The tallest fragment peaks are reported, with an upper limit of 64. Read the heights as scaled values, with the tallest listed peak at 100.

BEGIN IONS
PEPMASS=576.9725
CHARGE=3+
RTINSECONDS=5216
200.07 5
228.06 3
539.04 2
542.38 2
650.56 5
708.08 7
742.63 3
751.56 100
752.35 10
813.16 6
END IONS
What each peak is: 650.56 = y11^2; 708.08 = y12^2 +D; 751.56 = y13^2 +S; 228.06 = b2 +NI; 742.63 = y13-H2O^2; 200.07 = a2
ID: NISDGNWINLLADRK [60%]
Precursor neutral mass: 1727.896 Da

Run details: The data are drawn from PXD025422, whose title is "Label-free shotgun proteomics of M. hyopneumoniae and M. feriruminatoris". Organisms in this study: Mesomycoplasma hyopneumoniae 232 and Mycoplasma feriruminatoris. Sample details: strain: 232; material: cells; medium: Hayflick medium without glucose with 0.5% sodium pyruvate; time: 48 h growth. The digesting enzyme was trypsin. Peptides were fragmented with CID and the spectra were recorded on LTQ Orbitrap Velos. Fragment m/z values are accurate only to about 0.5.